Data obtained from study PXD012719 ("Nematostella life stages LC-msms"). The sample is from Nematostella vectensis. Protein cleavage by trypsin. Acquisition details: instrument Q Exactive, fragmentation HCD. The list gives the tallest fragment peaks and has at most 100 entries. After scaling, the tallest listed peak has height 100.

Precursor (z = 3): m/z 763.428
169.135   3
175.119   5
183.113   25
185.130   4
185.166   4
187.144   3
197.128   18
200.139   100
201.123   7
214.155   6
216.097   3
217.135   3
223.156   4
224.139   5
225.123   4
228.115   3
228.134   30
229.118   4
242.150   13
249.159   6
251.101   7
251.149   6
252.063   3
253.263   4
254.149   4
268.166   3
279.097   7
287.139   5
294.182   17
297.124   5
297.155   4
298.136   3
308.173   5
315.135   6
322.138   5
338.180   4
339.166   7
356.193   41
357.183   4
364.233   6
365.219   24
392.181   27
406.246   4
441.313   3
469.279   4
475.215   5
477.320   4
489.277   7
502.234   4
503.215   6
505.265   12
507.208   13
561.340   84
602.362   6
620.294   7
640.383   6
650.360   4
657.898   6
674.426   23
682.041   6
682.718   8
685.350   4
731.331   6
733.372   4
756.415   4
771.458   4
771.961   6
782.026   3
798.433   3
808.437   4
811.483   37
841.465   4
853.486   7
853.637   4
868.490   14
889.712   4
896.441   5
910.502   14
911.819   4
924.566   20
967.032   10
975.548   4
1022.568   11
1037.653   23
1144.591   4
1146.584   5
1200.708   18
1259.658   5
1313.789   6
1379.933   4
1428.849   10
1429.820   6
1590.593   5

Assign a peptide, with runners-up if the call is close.
NLQLDYLDLYLIHIPVAFK, probability 99%

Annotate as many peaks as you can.
200.139	a2
561.340	y5
356.193	b3
811.483	y7
228.134	b2
392.181	int LDY
183.113	y3++
365.219	y3
1037.653	y9
674.426	y6
924.566	y8
1200.708	y10
197.128	int PV
294.182	y2
910.502	y15++
507.208	int DYLD
242.150	int LQ
505.265	int LDYL
1022.568	y17-NH3++
339.166	b3-NH3
201.123	int LD-CO
279.097	int DY
251.101	int DY-CO
251.149	int IH
364.233	int LIH
1313.789	y11
771.961	y13++ isotope
214.155	int LQ-CO
469.279	b4
771.458	y13++
338.180	b3-H2O
223.156	int IH-CO
229.118	int LD
477.320	int LIHI
406.246	y7++
268.166	int PVA
169.135	int PV-CO

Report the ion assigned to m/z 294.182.
What appears at m/z 294.182 is y2, namely the last 2 residues (FK), charge 1+.